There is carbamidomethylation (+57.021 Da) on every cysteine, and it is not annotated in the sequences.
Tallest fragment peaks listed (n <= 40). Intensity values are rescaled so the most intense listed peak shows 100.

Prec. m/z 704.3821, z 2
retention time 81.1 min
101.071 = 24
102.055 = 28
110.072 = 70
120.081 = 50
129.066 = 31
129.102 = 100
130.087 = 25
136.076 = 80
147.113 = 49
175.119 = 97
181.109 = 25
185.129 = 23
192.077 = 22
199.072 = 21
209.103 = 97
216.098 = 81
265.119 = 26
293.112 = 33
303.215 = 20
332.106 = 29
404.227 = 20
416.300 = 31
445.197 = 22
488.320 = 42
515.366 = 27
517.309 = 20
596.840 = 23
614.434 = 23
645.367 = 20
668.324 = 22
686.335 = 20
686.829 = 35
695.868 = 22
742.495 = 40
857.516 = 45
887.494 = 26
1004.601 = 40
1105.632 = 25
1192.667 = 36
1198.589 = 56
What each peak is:
175.119: y1+
303.215: y2+
416.300: y3+
515.366: y4+
614.434: y5+
742.495: y6+
857.516: y7+
1004.601: y8+
1105.632: y9+
1192.667: y10+
596.840: y10++
216.098: b2+
199.072: b2-NH3+
695.868: precursor-NH3++
101.071: imm Q
120.081: imm F
Putative peptide: TNSTFN(+0.98)QVVLKR - 0.98
Mods: deamidation on N6; Monoisotopic mass: 1406.7518 Da; Error: -1.5 ppm; Explained intensity: 40%; Backbone bonds with an ion: 10 of 11; From protein: Large ribosomal subunit protein eL18 (RPL18, Q07020); Residues: 39-50; Taxon: Homo sapiens; Precursor neutral mass: 1406.750 Da; Stretches of unproven order: T1-N2

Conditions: The sample is from Homo sapiens. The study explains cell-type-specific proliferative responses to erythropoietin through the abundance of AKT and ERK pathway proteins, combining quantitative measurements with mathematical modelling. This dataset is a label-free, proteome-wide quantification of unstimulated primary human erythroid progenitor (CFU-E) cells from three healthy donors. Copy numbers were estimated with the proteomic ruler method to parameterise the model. Experimental condition: strain: primary erythroid progenitor (CFU-E) cells; material: whole cell lysate; clinical group: healthy donor; treatment: unstimulated, growth factor deprived; method: label-free LC-MS/MS, Q Exactive. The protease here was trypsin. Acquired with HCD fragmentation.